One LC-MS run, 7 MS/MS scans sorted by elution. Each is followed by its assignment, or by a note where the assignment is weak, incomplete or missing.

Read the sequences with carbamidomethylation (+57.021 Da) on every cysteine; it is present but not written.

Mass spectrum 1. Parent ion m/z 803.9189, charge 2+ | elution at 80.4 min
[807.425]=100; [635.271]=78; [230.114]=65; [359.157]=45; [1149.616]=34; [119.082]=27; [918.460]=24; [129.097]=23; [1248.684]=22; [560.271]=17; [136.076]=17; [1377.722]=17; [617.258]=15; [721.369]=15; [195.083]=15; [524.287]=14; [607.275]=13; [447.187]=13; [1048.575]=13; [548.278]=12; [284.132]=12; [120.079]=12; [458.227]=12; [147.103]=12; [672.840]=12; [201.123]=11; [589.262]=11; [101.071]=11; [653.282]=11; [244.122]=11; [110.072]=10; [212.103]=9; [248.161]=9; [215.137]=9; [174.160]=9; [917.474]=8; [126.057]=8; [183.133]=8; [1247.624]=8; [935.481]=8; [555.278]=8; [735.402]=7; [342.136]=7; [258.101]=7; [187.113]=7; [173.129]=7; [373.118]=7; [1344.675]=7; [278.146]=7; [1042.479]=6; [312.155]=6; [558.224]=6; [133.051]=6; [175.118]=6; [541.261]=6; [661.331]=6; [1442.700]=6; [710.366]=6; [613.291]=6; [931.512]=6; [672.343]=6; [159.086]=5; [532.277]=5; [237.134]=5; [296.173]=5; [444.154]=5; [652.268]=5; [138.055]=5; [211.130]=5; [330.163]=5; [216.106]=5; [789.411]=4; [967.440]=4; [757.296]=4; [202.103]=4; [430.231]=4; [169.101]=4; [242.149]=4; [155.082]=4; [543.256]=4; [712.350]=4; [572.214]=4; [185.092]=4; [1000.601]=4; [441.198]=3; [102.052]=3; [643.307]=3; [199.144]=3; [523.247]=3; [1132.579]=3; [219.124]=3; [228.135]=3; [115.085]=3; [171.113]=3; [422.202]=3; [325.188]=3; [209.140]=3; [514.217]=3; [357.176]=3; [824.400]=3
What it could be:
  TQEVTLQPGEYITK (99%)
Explained intensity: 44%
Bond coverage: 8 of 13
Fragment assignments:
- 101.071: imm Q
- 136.076: imm Y
- 212.103: b2-H2O
- 230.114: b2
- 248.161: y2
- 342.136: b3-NH3
- 357.176: internal QEV
- 359.157: b3
- 430.231: a4
- 441.198: b4-NH3
- 447.187: internal PGEY
- 458.227: b4
- 541.261: b5-H2O
- 560.271: internal PGEYI
- 710.366: y6
- 789.411: y7-H2O
- 807.425: y7
- 917.474: y8-H2O
- 918.460: y8-NH3
- 935.481: y8
- 1048.575: y9
- 1132.579: y10-NH3
- 1149.616: y10
- 1248.684: y11
- 1377.722: y12
- 1442.700: b13-H2O

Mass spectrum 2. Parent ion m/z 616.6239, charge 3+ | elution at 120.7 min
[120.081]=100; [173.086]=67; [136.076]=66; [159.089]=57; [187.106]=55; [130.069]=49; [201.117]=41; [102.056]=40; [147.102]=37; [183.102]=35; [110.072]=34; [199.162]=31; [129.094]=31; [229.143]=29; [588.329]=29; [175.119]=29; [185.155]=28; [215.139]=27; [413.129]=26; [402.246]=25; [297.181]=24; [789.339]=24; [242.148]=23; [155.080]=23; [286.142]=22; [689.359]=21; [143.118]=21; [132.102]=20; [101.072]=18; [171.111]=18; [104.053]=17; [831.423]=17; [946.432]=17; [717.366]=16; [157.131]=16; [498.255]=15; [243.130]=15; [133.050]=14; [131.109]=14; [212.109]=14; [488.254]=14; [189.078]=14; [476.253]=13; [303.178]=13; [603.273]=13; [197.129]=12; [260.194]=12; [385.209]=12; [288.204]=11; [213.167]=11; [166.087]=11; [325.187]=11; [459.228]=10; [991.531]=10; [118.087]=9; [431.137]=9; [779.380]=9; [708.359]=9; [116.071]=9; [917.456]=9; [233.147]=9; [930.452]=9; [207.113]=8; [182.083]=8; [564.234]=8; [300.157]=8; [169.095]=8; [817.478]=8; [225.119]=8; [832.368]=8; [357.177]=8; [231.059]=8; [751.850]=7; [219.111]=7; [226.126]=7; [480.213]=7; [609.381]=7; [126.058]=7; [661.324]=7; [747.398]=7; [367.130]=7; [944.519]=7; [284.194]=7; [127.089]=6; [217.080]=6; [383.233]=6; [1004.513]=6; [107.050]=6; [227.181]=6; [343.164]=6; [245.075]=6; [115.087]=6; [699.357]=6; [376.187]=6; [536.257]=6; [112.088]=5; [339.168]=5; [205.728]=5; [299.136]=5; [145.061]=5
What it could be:
  PGGIYDADLNDEWVQR (99%)
Explained intensity: 25%
Bond coverage: 11 of 15
Fragment assignments:
- 101.072: imm Q
- 102.056: imm E
- 112.088: imm R-NH3
- 136.076: imm Y
- 155.080: b2
- 159.089: imm W
- 175.119: y1
- 300.157: internal ADL
- 303.178: y2
- 325.187: b4
- 343.164: internal DLN
- 402.246: y3
- 488.254: b5
- 588.329: y4
- 603.273: b6
- 699.357: y5-H2O
- 717.366: y5
- 789.339: b8
- 946.432: y7

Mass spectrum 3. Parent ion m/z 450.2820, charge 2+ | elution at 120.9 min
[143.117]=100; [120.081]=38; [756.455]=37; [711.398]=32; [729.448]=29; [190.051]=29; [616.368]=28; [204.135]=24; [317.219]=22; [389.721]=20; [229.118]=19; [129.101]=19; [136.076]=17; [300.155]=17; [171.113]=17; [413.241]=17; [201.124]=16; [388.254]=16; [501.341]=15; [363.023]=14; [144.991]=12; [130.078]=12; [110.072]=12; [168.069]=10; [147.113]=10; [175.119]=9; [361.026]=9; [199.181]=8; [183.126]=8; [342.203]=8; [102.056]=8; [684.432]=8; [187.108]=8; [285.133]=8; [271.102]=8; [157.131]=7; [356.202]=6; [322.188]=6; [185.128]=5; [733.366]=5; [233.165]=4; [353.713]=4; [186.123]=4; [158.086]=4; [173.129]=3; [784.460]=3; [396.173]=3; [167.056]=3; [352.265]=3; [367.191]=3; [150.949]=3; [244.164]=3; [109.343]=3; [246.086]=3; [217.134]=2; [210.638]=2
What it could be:
  GLLDLALGK (99%)
Explained intensity: 45%
Bond coverage: 7 of 8
Fragment assignments:
- 129.101: y1-H2O
- 143.117: a2
- 147.113: y1
- 171.113: b2
- 186.123: y2-H2O
- 187.108: y2-NH3
- 204.135: y2
- 300.155: internal DLA
- 317.219: y3
- 342.203: internal LLD
- 388.254: y4
- 413.241: internal LDLA
- 501.341: y5
- 616.368: y6
- 729.448: y7

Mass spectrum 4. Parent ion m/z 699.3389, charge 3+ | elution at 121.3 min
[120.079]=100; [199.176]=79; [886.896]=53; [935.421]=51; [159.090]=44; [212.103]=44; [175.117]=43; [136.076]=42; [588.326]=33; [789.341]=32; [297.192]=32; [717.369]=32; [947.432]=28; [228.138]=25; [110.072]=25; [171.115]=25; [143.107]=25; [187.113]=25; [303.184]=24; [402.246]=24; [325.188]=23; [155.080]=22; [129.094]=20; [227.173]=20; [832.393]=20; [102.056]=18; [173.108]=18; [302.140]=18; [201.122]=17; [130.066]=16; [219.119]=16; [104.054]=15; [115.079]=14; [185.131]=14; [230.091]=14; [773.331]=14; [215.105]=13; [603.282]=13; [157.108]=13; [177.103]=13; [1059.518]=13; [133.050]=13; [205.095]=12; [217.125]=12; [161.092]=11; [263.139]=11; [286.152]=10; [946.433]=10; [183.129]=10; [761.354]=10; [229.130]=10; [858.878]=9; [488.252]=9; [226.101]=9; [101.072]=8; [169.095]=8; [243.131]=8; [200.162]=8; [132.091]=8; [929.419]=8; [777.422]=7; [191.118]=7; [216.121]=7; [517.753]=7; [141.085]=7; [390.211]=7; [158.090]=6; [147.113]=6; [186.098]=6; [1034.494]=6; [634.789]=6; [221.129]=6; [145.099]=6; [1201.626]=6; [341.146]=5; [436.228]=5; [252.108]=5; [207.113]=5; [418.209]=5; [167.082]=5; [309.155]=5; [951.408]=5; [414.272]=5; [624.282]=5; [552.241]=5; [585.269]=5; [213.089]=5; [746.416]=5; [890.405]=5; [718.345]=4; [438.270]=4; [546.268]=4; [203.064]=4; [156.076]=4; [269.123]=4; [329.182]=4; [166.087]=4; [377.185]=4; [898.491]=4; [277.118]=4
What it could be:
  IIPGGIYDADLNDEWVQR plus a sodium ion in place of a proton (+21.982 Da), site not determined (90%)
Fragment assignments:
- 101.072: imm Q
- 102.056: imm E
- 136.076: imm Y
- 157.108: y1-H2O
- 158.090: y1-NH3
- 159.090: imm W
- 175.117: y1
- 212.103: internal PGG
- 227.173: b2
- 286.152: y2-NH3
- 325.188: internal IPGG
- 402.246: y3
- 438.270: b5
- 488.252: internal PGGIY
- 588.326: y4
- 717.369: y5
- 773.331: y12++
- 832.393: y6
- 886.896: y15++
- 929.419: y7-NH3
- 935.421: y16++
- 946.433: y7
- 1059.518: y8

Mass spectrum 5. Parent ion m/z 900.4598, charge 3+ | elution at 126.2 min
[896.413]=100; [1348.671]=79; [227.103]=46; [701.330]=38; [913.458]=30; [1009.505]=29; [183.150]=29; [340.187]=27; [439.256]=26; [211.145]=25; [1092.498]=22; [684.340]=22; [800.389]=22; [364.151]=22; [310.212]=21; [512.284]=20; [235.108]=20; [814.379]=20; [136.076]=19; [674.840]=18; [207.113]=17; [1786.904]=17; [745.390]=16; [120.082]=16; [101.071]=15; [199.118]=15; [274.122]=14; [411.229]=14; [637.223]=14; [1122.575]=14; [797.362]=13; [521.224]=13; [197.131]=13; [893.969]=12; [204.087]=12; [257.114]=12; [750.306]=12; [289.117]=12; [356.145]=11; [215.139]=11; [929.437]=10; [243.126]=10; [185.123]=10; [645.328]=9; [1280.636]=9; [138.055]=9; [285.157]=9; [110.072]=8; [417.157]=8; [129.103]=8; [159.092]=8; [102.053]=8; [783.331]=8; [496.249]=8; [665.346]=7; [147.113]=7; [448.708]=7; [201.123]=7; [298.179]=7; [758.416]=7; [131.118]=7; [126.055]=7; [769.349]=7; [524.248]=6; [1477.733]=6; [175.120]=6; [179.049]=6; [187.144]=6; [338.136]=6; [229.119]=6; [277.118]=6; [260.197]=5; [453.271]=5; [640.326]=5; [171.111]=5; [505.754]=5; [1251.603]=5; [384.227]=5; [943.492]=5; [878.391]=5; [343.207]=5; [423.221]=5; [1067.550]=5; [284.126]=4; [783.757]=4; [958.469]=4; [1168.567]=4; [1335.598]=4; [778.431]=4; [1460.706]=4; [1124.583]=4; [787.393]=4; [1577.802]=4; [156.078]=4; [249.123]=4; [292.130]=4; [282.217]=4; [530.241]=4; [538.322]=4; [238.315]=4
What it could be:
  ICQQNGIVPIVEPEILPDGDHDLK (99%)
Explained intensity: 48%
Bond coverage: 14 of 23
Fragment assignments:
- 101.071: imm Q
- 110.072: imm H
- 129.103: y1-H2O
- 147.113: y1
- 260.197: y2
- 274.122: b2
- 285.157: internal NGI
- 310.212: internal IVP
- 338.136: internal EPE-H2O
- 340.187: internal PEI
- 356.145: internal EPE
- 384.227: internal NGIV
- 417.157: internal CQQ
- 439.256: internal PIVE
- 448.708: y8++
- 453.271: internal PEIL
- 496.249: y9-H2O++
- 512.284: y4
- 530.241: b4
- 637.223: internal PDGDHD
- 674.840: y12++
- 684.340: y6
- 797.362: b7-NH3
- 814.379: b7
- 878.391: y8-H2O
- 893.969: y16++
- 896.413: y8
- 913.458: b8
- 943.492: y17++
- 1009.505: y9
- 1122.575: y10
- 1251.603: y11
- 1348.671: y12
- 1460.706: y13-NH3
- 1477.733: y13
- 1577.802: b14
- 1786.904: y16

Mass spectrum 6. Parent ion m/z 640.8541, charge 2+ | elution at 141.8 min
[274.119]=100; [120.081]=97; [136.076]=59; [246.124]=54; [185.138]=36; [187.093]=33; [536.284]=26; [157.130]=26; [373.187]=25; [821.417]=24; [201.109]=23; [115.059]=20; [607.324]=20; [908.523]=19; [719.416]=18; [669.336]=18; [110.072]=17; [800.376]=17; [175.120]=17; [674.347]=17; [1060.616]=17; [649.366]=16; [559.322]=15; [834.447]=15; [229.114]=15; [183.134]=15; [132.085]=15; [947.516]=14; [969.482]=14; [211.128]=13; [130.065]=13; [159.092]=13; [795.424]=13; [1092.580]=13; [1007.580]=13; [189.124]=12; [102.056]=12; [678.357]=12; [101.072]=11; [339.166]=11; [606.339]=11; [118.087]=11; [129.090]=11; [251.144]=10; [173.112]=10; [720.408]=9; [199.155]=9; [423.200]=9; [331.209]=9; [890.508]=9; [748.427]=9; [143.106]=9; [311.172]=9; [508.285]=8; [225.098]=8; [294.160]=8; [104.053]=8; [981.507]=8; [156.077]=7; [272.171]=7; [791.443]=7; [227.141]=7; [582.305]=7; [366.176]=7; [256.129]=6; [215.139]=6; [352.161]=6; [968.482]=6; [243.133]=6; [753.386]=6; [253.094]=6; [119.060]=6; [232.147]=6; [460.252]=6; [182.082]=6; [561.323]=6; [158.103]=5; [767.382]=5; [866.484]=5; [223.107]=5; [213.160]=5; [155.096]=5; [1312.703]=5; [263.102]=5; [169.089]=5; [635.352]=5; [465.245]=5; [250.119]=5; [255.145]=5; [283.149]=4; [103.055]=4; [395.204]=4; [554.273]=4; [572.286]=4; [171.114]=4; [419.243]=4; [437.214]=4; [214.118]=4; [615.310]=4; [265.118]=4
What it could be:
  SWVLAVDHLAAV (60%)
Fragment assignments:
- 110.072: imm H
- 118.087: y1
- 159.092: imm W
- 171.114: y2-H2O
- 189.124: y2
- 246.124: a2
- 274.119: b2
- 352.161: internal VDH
- 366.176: internal DHL
- 373.187: b3
- 423.200: internal AVDH
- 437.214: internal DHLA
- 465.245: internal VDHL
- 582.305: b11++
- 607.324: y6-H2O
- 753.386: b7-H2O
- 795.424: y8
- 890.508: y9-H2O
- 908.523: y9
- 1007.580: y10
- 1092.580: b10

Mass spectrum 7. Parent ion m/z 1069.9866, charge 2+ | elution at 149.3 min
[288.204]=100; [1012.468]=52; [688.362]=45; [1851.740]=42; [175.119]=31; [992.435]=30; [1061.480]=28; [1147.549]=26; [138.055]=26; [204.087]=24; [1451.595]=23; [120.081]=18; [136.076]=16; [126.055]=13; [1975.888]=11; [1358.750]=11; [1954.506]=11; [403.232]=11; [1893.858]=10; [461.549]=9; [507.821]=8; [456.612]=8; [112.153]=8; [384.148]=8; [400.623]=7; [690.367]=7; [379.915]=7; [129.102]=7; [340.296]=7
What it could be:
  DQQEAALVDMVNDGVEDLR, carrying a sodium ion in place of a proton (+21.982 Da) at an undetermined site (40%)
Fragment assignments:
- 175.119: y1
- 288.204: y2
- 403.232: y3
- 688.362: y6
- 992.435: b9
- 1061.480: precursor-NH3++
- 1147.549: y10
- 1451.595: b13
- 1851.740: b17

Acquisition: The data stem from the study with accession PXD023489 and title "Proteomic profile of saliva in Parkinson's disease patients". The sample material stems from Homo sapiens. Experimental condition: material: saliva. Peptides were generated by digestion with trypsin. The mass spectrometer was Q Exactive.